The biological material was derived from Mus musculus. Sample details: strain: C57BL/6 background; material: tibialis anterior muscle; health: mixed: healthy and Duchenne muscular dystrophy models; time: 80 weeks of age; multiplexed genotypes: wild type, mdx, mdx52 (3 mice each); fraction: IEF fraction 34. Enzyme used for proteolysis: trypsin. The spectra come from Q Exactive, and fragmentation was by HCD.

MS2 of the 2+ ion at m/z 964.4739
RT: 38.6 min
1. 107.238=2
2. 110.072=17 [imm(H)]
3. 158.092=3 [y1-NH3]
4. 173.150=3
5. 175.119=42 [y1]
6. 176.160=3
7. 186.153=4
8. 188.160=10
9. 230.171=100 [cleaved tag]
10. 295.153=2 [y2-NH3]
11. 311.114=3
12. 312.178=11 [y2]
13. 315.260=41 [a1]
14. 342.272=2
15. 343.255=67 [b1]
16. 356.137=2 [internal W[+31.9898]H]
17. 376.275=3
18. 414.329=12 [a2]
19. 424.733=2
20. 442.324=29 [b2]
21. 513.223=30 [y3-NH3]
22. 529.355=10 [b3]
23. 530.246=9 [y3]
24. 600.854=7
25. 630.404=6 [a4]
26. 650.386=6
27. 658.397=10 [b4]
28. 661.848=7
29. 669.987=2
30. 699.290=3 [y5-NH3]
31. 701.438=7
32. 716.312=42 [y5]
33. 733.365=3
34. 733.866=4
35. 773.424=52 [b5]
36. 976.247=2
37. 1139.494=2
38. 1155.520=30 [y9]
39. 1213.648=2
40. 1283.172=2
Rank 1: [+229.1629]-LVSEDPINDGEW[+31.9898]HR
Estimated probability: 90%
Not ruled out: nothing close
Elemental formula: C80[13C]4H127N22[15N]O29
Calculated monoisotopic mass: 1926.9275 Da
Mass error: +3.0 ppm
Matched intensity: 87%
Bond coverage: 9 of 13
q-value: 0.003
From protein: Basement membrane-specific heparan sulfate proteoglycan core protein (Hspg2, E9PZ16)
Organism: Mus musculus
Order taken from the database: P6-D9, G10-E11